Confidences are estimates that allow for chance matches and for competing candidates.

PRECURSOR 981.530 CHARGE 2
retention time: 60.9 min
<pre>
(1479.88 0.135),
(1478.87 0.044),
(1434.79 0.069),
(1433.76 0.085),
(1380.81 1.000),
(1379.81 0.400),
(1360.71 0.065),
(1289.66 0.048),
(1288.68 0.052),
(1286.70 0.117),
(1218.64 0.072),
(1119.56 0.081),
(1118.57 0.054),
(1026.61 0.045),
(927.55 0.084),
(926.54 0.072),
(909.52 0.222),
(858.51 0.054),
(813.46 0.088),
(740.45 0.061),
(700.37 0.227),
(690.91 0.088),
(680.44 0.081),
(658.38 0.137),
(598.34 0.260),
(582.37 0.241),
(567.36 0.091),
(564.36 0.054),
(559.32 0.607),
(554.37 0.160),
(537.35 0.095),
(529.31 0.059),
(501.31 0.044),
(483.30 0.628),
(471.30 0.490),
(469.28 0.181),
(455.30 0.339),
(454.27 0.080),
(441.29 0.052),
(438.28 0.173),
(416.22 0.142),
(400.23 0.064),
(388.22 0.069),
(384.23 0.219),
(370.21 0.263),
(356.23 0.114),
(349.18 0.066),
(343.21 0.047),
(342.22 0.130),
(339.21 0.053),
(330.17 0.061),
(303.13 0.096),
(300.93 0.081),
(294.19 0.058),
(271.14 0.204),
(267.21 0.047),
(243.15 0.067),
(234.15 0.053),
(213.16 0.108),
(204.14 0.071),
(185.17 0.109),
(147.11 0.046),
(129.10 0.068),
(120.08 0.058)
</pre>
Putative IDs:
  TSNLLFGEELTVVPIDSK (prob. 90%)
Explained intensity: 18%; Observed mass: 1961.045 Da; Stretches of unproven order: T1-N3, G7-L10, T11-V12, P14-I15
Assigned peaks: {"120.08": "immonium F", "129.10": "y1-H2O", "147.11": "y1", "234.15": "y2", "303.13": "b3", "349.18": "y3", "388.22": "a4", "416.22": "b4", "501.31": "a5", "529.31": "b5", "559.32": "y5", "658.38": "y6", "858.51": "y8", "1286.70": "y12", "1433.76": "y13"}

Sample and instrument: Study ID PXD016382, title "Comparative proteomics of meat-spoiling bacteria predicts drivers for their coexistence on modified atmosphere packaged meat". Conditions of this sample: material: bacterial cells; medium: meat simulation medium; time: exponential growth phase. The proteins were cleaved with trypsin. Acquisition details: instrument Q Exactive HF-X, fragmentation HCD.